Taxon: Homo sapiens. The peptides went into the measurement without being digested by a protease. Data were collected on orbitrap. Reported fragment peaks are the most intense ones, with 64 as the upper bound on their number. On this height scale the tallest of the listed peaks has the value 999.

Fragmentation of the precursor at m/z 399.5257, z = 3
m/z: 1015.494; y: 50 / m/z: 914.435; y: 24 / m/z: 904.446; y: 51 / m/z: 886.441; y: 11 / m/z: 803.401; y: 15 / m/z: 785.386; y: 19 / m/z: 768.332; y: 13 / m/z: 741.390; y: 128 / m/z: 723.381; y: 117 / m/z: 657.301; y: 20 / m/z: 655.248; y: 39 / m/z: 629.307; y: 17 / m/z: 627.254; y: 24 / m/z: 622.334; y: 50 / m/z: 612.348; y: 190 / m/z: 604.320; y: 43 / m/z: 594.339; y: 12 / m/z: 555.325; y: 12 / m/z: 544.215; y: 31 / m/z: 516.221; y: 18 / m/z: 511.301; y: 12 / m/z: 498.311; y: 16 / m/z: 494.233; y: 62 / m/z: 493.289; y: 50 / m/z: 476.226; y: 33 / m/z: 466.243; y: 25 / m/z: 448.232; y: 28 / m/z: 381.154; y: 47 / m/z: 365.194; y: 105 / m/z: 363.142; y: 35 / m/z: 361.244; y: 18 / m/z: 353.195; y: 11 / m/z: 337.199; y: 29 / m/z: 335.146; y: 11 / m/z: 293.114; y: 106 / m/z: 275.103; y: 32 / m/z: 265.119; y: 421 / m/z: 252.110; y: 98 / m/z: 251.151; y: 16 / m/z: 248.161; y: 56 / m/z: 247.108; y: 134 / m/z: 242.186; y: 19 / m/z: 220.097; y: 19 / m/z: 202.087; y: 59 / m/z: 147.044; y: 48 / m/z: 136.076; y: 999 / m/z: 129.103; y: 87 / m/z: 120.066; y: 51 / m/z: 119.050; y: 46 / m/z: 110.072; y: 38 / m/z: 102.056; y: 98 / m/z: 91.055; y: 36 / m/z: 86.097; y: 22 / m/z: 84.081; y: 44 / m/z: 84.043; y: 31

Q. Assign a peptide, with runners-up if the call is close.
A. YEYEGGHIKT 99%

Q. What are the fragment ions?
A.
136.076 → immonium Y
265.119 → a2
612.348 → y6
741.390 → y7
723.381 → y7-H2O
293.114 → b2
365.194 → GGHI internal
102.056 → y1-H2O
252.110 → GGH internal
248.161 → y2
120.066 → y1
904.446 → y8
1015.494 → y9-H2O
381.154 → EGGH internal
84.081 → immonium K-NH3
110.072 → immonium H
275.103 → b2-H2O
86.097 → immonium L/I
242.186 → IK internal
361.244 → y3
251.151 → HI internal
555.325 → y5
594.339 → y6-H2O
886.441 → y8-H2O

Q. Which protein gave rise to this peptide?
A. M-phase inducer phosphatase 2 (CDC25B, P30305), residues 444 to 453.

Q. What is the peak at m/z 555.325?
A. You are looking at y5 at m/z 555.325, which corresponds to the last 5 residues (GHIKT), charge 1+.

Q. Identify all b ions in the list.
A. b2.